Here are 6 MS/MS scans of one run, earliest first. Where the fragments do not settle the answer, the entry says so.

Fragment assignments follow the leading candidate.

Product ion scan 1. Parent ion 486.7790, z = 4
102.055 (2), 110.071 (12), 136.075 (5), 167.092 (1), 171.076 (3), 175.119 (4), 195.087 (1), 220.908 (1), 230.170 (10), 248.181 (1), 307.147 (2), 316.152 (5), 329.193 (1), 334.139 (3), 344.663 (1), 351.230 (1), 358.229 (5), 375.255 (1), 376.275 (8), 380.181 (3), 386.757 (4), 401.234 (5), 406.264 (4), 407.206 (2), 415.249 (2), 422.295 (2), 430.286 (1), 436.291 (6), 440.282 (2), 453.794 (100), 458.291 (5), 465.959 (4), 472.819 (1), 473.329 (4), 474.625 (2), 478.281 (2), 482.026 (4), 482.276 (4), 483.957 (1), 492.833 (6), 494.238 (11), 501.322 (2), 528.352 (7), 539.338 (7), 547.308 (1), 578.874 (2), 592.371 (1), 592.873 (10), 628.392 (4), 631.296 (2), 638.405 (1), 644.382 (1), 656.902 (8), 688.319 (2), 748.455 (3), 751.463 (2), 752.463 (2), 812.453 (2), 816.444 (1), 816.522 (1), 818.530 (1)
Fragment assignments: 110.071 immonium H | 494.238 y4 | 592.873 b7++ | 230.170 intact tag | 656.902 b9++ | 528.352 b6++ | 492.833 b5++ | 436.291 b4++ | 316.152 y5++ | 175.119 y1 | 482.276 parent-NH3++++ | 628.392 b8++ | 482.026 parent-H2O++++ | 386.757 b3++ | 380.181 y7++ | 407.206 y3 | 307.147 y5-H2O++ | 688.319 y6 | 102.055 immonium E | 631.296 y5 | 344.663 y6++ | 483.957 b10+++
Ranked matches:
  (tmt)-K(tmt)GQVLAEAGHSMTR via the M+1 peak, probability 99%
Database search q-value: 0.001
Species: Oceanidesulfovibrio marinus

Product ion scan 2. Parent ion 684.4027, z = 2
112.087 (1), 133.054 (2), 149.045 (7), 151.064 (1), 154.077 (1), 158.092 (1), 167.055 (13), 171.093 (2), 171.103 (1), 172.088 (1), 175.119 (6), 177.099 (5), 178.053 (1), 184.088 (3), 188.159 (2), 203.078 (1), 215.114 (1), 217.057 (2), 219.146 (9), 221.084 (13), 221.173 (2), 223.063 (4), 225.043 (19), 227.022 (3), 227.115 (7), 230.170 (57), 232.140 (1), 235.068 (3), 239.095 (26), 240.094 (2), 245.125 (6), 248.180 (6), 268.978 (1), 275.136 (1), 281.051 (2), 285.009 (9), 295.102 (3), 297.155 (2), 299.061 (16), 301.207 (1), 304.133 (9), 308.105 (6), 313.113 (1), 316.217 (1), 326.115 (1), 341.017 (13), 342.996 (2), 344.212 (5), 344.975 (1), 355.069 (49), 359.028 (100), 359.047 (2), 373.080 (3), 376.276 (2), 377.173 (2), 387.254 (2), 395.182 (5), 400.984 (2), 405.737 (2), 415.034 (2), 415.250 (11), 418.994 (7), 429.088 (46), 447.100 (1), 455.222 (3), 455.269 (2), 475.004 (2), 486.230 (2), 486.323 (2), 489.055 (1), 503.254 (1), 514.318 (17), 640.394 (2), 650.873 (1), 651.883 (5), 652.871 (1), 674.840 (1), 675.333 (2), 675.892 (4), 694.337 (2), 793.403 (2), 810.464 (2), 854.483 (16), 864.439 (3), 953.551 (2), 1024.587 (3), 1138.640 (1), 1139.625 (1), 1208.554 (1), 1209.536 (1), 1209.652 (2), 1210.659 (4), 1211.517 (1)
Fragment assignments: 230.170 intact tag | 514.318 b3 | 854.483 y9 | 415.250 b2 | 175.119 y1 | 344.212 b1 | 675.892 parent-NH3++ | 1024.587 y11 | 387.254 a2 | 486.323 a3 | 953.551 y10 | 810.464 b6 | 215.114 y2-NH3 | 158.092 y1-NH3 | 232.140 y2 | 316.217 a1 | 112.087 immonium R-NH3
Ranked matches:
  (tmt)-NAVPAQVAGVGR, probability 75%

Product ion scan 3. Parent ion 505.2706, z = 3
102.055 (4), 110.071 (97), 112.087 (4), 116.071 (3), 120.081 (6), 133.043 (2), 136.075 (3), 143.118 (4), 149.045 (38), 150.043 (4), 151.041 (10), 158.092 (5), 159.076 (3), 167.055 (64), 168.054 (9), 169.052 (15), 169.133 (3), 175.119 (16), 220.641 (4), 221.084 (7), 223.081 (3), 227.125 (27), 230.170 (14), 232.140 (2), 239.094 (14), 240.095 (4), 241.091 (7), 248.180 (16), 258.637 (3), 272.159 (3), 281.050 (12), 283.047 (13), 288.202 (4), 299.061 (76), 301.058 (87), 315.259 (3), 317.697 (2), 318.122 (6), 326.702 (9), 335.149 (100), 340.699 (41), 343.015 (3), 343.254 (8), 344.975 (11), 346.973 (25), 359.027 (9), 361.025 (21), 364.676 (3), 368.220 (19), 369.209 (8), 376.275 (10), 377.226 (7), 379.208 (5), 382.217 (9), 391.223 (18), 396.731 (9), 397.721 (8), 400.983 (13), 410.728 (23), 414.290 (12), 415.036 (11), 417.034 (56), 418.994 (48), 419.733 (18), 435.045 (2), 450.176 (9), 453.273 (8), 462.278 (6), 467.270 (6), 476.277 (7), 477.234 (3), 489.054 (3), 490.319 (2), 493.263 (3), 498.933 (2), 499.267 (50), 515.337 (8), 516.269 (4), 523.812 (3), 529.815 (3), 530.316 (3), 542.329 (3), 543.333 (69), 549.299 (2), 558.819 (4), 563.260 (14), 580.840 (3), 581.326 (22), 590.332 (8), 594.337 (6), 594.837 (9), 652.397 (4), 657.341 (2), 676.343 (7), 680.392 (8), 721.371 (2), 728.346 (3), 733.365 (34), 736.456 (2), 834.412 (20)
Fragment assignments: 335.149 y2 | 110.071 immonium H | 543.333 b3 | 499.267 parent-H2O+++ | 340.699 b4++ | 733.365 y6 | 410.728 b6-H2O++ | 581.326 b9-H2O++ | 834.412 y7 | 419.733 b6++ | 391.223 b5++ | 175.119 y1 | 563.260 y4 | 230.170 intact tag | 414.290 b2 | 382.217 b5-H2O++ | 450.176 y3 | 680.392 b4 | 590.332 b9++ | 343.254 b1 | 515.337 a3 | 676.343 y5 | 476.277 b7++ | 467.270 b7-H2O++ | 318.122 y2-NH3 | 158.092 y1-NH3 | 102.055 immonium E | 652.397 a4 | 112.087 immonium R-NH3 | 159.076 internal TG | 477.234 y8-H2O++ | 272.159 internal TGL | 523.812 b8-H2O++ | 315.259 a1 | 133.043 immonium C(cam)
Ranked matches:
  (tmt)-LAEHTGLLDC(cam)R, probability 99%
Precursor error: -1.4 ppm
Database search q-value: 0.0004
Species: Oceanidesulfovibrio marinus

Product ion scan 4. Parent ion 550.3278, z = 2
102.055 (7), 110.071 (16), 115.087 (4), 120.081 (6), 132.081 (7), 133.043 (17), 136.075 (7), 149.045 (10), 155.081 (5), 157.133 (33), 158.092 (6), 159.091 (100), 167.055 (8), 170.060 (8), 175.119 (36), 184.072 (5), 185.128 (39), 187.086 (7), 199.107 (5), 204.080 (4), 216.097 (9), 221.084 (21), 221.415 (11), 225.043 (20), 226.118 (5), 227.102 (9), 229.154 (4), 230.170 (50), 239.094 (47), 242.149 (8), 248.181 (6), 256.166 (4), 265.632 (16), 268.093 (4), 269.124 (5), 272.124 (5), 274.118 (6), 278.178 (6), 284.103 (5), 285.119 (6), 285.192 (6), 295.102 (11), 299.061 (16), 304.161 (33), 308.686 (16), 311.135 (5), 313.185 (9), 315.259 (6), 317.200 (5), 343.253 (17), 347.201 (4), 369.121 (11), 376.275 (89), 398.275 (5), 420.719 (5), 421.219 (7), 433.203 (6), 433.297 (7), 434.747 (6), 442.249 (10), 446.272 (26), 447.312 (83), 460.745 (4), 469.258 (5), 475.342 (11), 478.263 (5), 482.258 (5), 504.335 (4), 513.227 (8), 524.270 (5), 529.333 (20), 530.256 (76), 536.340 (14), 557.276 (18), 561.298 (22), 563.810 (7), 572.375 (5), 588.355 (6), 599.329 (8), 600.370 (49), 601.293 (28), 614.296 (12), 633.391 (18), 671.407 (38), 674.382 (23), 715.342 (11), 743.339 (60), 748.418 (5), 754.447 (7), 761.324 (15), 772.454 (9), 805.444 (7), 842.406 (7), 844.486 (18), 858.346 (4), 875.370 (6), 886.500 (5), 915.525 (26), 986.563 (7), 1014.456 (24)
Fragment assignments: 185.128 b2 | 175.119 y1 | 157.133 a2 | 446.272 y4 | 915.525 y9 | 674.382 y6 | 561.298 y5 | 844.486 y8 | 313.185 b4 | 986.563 y10 | 285.192 a4 | 158.092 y1-NH3 | 256.166 b3
Ranked matches:
  LAAGLIDGTIR, probability 99%
Precursor error: +1.2 ppm
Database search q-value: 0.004

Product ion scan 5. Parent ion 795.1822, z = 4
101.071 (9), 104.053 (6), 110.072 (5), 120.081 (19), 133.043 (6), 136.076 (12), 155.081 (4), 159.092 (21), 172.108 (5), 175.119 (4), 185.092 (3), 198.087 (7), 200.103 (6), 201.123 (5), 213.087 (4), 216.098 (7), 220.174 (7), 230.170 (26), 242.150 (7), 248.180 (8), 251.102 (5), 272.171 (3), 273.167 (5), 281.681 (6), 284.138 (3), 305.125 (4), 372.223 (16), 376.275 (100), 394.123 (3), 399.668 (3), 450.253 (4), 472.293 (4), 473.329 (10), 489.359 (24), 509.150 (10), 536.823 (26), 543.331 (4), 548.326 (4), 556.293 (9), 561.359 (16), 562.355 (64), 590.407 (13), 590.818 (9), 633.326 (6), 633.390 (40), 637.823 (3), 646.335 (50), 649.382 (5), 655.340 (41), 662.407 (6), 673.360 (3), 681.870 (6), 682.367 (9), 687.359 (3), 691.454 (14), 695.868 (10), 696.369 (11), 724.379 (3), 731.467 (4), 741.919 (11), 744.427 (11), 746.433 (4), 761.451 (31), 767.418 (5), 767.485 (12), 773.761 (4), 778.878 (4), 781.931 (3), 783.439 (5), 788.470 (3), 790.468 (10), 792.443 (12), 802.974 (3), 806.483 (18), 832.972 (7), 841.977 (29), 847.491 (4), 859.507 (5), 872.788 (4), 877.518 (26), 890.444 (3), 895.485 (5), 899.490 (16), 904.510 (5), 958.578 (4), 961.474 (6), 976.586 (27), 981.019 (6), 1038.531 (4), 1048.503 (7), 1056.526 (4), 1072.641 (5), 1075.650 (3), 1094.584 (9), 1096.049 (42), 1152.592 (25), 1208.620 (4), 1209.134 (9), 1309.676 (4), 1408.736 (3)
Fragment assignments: 376.275 y1 | 562.355 y2 | 1096.049 b15++ | 633.390 y3 | 761.451 y4 | 841.977 b11++ | 536.823 b5++ | 230.170 intact tag | 1152.592 b16++ | 159.092 immonium W | 899.490 b12++ | 792.443 b10++ | 136.076 immonium Y | 744.427 y4-NH3 | 741.919 b9++ | 509.150 internal N(deam)YDD | 101.071 immonium Q | 682.367 y9-H2O++ M+1 | 1209.134 b17++ | 242.150 internal IQ | 832.972 b11-H2O++ | 200.103 internal QA | 981.019 b13++ | 681.870 y9-H2O++ | 281.681 y2++ | 783.439 b10-H2O++ | 273.167 y2-NH3++ | 201.123 internal TV | 1072.641 b5 | 649.382 b7++ | 172.108 internal QA-CO | 472.293 b2 | 1038.531 b14++ | 394.123 internal N(deam)YD
Ranked matches:
  (tmt)-LENEK(tmt)PQGQTVN(deam)YDDLIQAWK(tmt), probability 98%
Precursor error: +1.1 ppm
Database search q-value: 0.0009

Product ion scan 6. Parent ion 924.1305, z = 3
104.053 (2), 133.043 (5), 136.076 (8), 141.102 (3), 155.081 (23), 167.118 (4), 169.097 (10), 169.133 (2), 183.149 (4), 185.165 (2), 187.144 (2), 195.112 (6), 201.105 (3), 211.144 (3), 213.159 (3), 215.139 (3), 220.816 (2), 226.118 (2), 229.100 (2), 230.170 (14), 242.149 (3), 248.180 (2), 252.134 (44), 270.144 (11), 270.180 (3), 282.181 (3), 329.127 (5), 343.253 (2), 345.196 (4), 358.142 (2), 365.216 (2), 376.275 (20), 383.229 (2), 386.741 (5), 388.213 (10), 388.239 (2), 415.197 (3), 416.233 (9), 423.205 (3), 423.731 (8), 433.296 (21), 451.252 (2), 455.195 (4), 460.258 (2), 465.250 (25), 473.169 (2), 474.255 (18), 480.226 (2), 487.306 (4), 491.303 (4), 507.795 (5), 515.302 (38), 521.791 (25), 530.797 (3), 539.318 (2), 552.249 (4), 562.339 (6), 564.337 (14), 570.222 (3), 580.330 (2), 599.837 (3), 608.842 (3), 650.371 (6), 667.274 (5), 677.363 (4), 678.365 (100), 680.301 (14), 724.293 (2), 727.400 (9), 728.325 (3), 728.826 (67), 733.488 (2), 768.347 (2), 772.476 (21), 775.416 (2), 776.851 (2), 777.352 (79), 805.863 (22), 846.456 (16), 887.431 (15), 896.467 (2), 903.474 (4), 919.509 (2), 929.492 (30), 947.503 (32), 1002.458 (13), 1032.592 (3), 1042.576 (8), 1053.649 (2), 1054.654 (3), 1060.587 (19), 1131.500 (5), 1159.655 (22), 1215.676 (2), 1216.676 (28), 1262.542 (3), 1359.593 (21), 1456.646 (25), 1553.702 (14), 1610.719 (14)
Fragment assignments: 678.365 b4 | 777.352 y11++ | 728.826 y10++ | 252.134 internal GPP | 515.302 b3 | 947.503 b7 | 929.492 b7-H2O | 1216.676 b10 | 1456.646 y10 | 155.081 internal GP | 805.863 y12++ | 1159.655 b9 | 433.296 y2 | 1359.593 y9 | 376.275 y1 | 1060.587 b8 | 846.456 b6 | 887.431 y5 | 564.337 y3 | 1610.719 y12 | 230.170 intact tag | 680.301 y9++ | 1553.702 y11 | 1002.458 y6 | 270.144 internal PAT | 169.097 internal PA | 727.400 y4 | 416.233 b2 | 136.076 immonium Y | 1042.576 b8-H2O | 650.371 a4 | 195.112 internal PP | 1131.500 y7 | 133.043 immonium C(cam) | 667.274 internal PPPMED | 345.196 b1 | 487.306 a3 | 167.118 internal PP-CO | 552.249 internal PPPME | 455.195 internal PPME | 1262.542 y8 | 570.222 internal PPMED | 1032.592 a8 | 141.102 internal PA-CO | 423.205 internal PPPM | 270.180 internal LVG | 215.139 internal TL | 201.105 internal PM-CO | 213.159 internal LV | 539.318 internal PATLVG | 185.165 internal LV-CO | 229.100 internal PM | 383.229 internal PATL | 919.509 a7 | 104.053 immonium M | 775.416 b5 | 388.239 a2 | 187.144 internal TL-CO | 358.142 internal PME | 473.169 internal PMED | 768.347 y11-H2O++
Ranked matches:
  (tmt)-DAVYPATLVGPPPMEDC(cam)YMGK(tmt) via the M+1 peak, probability 99%
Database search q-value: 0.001

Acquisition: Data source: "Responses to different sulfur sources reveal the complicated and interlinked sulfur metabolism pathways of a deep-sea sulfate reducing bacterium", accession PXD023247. The biological material was derived from Oceanidesulfovibrio marinus. Conditions of this sample: run type: fraction series; strain: CS1; material: cells. Proteins were cut into peptides with trypsin. The mass spectrometer used was Q Exactive Plus, with HCD as the fragmentation method.